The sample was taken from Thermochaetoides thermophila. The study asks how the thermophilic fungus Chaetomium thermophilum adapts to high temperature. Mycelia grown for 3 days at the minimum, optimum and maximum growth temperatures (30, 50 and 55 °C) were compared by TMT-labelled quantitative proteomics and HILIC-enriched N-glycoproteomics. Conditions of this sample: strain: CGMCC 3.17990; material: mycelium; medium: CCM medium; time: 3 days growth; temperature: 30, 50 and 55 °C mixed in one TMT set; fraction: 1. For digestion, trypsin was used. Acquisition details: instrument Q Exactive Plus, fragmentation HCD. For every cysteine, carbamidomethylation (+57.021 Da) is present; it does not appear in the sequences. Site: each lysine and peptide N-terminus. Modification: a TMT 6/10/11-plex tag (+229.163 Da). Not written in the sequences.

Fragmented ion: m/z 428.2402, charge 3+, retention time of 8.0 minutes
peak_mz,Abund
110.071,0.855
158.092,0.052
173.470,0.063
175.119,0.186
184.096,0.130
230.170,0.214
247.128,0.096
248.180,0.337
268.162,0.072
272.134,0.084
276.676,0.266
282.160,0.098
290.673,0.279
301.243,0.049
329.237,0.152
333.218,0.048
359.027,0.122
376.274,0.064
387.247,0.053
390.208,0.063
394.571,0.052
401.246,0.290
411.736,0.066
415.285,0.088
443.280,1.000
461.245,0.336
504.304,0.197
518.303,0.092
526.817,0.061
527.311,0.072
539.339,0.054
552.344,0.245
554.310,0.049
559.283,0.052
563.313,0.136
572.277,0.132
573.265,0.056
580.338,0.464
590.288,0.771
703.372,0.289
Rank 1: VNHLEATNR
Confidence: 0.99
Molecular formula: C51[13C]4H92N17[15N]O17; Mass error: -0.4 ppm; Intensity explained: 72%; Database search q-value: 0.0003; Taxon: Chaetomium thermophilum
Ions assigned: 110.071 -> Imm-H, 158.092 -> y1-NH3, 175.119 -> y1, 230.170 -> cleaved tag, 272.134 -> y2-NH3, 282.160 -> b3-NH3(2+), 290.673 -> b3(2+), 301.243 -> a1, 329.237 -> b1, 390.208 -> y3, 411.736 -> b5(2+), 415.285 -> a2, 443.280 -> b2, 461.245 -> y4, 552.344 -> a3, 563.313 -> b3-NH3, 572.277 -> y5-H2O, 573.265 -> y5-NH3, 580.338 -> b3, 590.288 -> y5, 703.372 -> y6